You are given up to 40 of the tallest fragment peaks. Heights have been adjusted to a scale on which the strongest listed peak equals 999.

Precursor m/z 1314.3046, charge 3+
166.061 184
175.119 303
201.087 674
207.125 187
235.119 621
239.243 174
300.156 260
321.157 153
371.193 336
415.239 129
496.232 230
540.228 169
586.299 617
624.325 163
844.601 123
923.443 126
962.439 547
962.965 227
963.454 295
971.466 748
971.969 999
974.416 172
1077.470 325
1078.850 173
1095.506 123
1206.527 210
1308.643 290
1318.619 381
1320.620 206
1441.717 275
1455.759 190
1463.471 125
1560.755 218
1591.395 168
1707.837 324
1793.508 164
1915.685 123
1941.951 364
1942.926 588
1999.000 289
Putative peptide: AEVAAEFLNDRVPNC[Carbamidomethyl]NVVPHFNKIQDFNDTFYR picked at isotope +1 (confidence 0.90)
Modified residues: carbamidomethylation on C15 | Molecular formula: C176H259N49O53S | Calculated monoisotopic mass: 3938.8799 Da | Intensity explained: 67% | Protein: NEDD8-activating enzyme E1 catalytic subunit (UBA3, Q8TBC4) | Protein positions: 125-157 | Taxon: Homo sapiens | Measured neutral mass: 3939.892 Da (M+1 peak)
Peak annotations: 175.12 -> y1, 201.09 -> b2, 207.13 -> internal-PH-28, 235.12 -> internal-PH, 300.16 -> b3, 321.16 -> y2-17, 371.19 -> b4, 496.23 -> internal-PHFN, 586.30 -> y4, 624.33 -> internal-PHFNK, 962.44 -> y7, 962.97 -> y15-17^2+, 971.47 -> y15^2+, 971.97 -> y15^2+ isotope, 1077.47 -> y8, 1318.62 -> y10, 1560.76 -> y12, 1707.84 -> y13, 1941.95 -> y15, 1999.00 -> b18

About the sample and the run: Organism of origin: Homo sapiens. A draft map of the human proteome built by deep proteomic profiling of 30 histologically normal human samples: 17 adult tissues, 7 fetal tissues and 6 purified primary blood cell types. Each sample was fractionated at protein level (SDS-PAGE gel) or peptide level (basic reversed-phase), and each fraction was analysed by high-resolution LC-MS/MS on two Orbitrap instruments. The digesting enzyme was trypsin. Fragmented by HCD.